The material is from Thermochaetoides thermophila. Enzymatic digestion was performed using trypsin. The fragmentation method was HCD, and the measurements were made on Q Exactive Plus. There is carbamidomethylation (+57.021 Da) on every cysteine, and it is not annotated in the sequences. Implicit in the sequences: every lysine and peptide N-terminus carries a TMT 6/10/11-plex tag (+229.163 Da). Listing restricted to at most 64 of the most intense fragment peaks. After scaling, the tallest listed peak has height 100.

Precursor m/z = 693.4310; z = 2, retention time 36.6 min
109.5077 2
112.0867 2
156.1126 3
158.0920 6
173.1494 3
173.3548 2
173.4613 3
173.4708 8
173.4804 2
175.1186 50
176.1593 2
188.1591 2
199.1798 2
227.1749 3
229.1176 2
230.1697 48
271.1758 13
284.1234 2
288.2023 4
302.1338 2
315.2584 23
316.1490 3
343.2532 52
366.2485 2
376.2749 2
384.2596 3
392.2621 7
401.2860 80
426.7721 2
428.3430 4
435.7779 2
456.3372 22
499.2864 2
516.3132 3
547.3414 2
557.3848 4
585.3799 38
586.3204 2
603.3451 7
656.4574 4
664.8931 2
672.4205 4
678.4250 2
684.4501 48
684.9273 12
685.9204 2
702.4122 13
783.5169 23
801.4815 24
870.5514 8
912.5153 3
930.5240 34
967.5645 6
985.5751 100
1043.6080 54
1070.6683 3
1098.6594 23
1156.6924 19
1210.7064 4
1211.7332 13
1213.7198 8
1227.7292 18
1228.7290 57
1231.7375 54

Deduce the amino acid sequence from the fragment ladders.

Taking the precursor at m/z 693.4310 with its charge of 2+, we get a neutral mass of 1384.847 Da.

y series, read from the C-terminus, beginning at water plus a proton (19.018):
y1 175.1186: +156.1008 = R
y2 288.2023: +113.0837 = L/I
y3 401.2860: +113.0837 = L/I
y4 516.3132: +115.0272 = D
y5 603.3451: +87.0319 = S
y6 702.4122: +99.0671 = V
y7 801.4815: +99.0693 = V
y8 930.5240: +129.0425 = E
y9 1043.6080: +113.0840 = L/I
What is left from the last y ion to MH+: 342.25 = L/I with the terminal +229.16

With a proton (1.007) as the starting point, the b ladder from the N-terminus reads:
b1 343.2532: +342.2459 = L/I with the terminal +229.16
b2 456.3372: +113.0840 = L/I
b3 585.3799: +129.0427 = E
b4 684.4501: +99.0702 = V
b5 783.5169: +99.0668 = V
b6 870.5514: +87.0345 = S
b7 985.5751: +115.0237 = D
b8 1098.6594: +113.0843 = L/I
b9 1211.7332: +113.0738 = L/I
Step from the last b ion to MH+ less water: 156.11 = R

The matching peptide is LIEVVSDLLR; 1384.849 Da is its calculated mass. These steps cannot tell L from I.

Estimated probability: 99%
Marked peaks: y1 = 175.12, y2 = 288.20, y3 = 401.29, y4 = 516.31, y5 = 603.35, y6 = 702.41, y7 = 801.48, y8 = 930.52, y9 = 1043.61, b1 = 343.25, b2 = 456.34, b3 = 585.38, b4 = 684.45, b5 = 783.52, b6 = 870.55, b7 = 985.58, b8 = 1098.66, b9 = 1211.73, y1-NH3 = 158.09, y2-NH3 = 271.18, y3-NH3 = 384.26, y4-NH3 = 499.29, y5-NH3 = 586.32, y8-H2O = 912.52, b7-H2O = 967.56, a1 = 315.26, a2 = 428.34, a3 = 557.38, a4 = 656.46, a8 = 1070.67, internal LL-CO = 199.18, internal LL = 227.17, internal EV = 229.12, internal VSD-H2O = 284.12, internal VSD = 302.13, internal SDL = 316.15, immonium R-NH3 = 112.09, whole tag = 230.17